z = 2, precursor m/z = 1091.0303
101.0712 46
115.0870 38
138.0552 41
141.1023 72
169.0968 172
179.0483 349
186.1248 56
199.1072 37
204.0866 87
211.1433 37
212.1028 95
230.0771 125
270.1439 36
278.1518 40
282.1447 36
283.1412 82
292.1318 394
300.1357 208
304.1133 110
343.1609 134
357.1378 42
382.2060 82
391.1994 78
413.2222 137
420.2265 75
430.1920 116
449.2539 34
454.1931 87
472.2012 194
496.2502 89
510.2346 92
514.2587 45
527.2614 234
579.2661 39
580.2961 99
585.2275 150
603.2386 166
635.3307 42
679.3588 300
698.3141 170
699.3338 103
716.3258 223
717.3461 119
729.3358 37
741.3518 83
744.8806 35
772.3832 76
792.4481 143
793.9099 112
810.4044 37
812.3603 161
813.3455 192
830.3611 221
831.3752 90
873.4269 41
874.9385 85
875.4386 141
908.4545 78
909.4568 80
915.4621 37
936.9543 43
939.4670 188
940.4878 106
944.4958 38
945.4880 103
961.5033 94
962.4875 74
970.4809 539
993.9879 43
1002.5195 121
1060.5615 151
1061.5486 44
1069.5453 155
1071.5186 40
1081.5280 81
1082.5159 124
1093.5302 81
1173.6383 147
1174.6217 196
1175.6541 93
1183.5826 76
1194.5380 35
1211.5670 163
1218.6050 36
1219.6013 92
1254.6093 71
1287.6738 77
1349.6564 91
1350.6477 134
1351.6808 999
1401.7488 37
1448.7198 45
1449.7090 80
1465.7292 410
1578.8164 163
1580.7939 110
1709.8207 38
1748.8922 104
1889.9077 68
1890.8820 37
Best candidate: SDTPAMLNPANVPTHLMVLC[Carbamidomethyl] (prob. 99%)
Modified residues: carbamidomethylation on C20; Mass error: +1.5 ppm; Intensity explained: 61%; Cleavages seen: 15 of 19; Organism: Homo sapiens; Residues the ladder does not order: S1-T3, P4-A5, L16-M17
Identified fragments: y12 (1351.6808); y8 (970.4809); y13 (1465.7292); y2 (292.1318); y1 (179.0483); PTHLMV internal (679.3588); PAMLN internal (527.2614); b7 (716.3258); b8 (830.3611); PAM internal (300.1357); b5 (472.2012); b8-NH3 (813.3455); y17 2+ (939.4670); PA internal (169.0968); b7-H2O (698.3141); b6 (603.2386); y14 (1578.8164); b12 (1211.5670); b8-H2O (812.3603); y9 (1069.5453); b6-H2O (585.2275); PAML internal (413.2222); p-NH3 2+ (1082.5159); b3 (304.1133); NP internal (212.1028); b5-H2O (454.1931); NPA internal (283.1412); PANV internal (382.2060); y3 (391.1994); y10 (1183.5826); y6 (772.3832); PA-CO internal (141.1023); y11 (1254.6093); b18 (1889.9077); y13-NH3 (1448.7198); b18-NH3 2+ (936.9543); y5 (635.3307); y7 (873.4269); y15 (1709.8207); TP internal (199.1072); TPA internal (270.1439); b12-NH3 (1194.5380)

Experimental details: Source species: Homo sapiens. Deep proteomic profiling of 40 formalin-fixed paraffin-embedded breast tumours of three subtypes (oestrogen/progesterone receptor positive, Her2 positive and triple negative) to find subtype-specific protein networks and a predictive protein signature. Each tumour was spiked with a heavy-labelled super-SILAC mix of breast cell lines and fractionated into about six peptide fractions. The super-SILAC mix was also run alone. Experimental condition: material: breast tumour tissue (FFPE) spiked with super-SILAC mix. Fragmentation = HCD.